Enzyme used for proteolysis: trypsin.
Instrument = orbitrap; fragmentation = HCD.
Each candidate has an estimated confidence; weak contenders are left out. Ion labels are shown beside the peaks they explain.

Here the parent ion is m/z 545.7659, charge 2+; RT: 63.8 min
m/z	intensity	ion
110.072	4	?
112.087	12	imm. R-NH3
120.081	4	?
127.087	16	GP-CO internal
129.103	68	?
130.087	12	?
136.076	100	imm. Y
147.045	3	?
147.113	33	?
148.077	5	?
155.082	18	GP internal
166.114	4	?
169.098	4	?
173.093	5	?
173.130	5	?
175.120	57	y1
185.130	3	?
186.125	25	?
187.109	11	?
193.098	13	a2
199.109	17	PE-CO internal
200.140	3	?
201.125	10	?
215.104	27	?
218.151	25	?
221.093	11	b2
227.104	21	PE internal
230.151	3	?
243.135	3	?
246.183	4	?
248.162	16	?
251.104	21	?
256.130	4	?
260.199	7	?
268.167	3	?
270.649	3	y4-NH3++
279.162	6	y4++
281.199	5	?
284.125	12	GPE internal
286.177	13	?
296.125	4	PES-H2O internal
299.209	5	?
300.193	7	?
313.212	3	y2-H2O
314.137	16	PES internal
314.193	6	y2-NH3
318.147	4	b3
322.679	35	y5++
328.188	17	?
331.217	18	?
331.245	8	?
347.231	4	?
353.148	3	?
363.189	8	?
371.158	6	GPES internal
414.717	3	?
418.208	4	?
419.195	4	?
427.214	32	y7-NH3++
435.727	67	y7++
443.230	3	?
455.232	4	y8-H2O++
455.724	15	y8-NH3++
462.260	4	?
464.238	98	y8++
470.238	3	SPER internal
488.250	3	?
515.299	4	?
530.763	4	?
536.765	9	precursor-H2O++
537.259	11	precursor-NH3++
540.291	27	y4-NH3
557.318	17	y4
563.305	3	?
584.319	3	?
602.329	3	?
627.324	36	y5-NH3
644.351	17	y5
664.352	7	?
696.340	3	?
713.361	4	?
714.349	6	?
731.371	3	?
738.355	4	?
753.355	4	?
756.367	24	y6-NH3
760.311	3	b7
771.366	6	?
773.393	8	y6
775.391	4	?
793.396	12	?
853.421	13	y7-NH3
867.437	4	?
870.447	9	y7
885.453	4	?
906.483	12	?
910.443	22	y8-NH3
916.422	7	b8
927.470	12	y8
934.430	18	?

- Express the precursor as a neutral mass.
  Applying (m/z − 1.00728) × 2 yields 1089.517 Da.

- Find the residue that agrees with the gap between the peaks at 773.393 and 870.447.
  Gap of 97.054 observed, consistent with residue mass 97.053 for proline (P).

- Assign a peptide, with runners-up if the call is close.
  YGPESPERR (confidence 99%)

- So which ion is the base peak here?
  m/z 136.076 is identified as imm. Y, representing the immonium ion of tyrosine.

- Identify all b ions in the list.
  b2, b3, b7 and b8.

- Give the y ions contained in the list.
  y1, y4, y5, y6, y7 and y8.

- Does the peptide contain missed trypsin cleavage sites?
  The peptide has 1, after R8.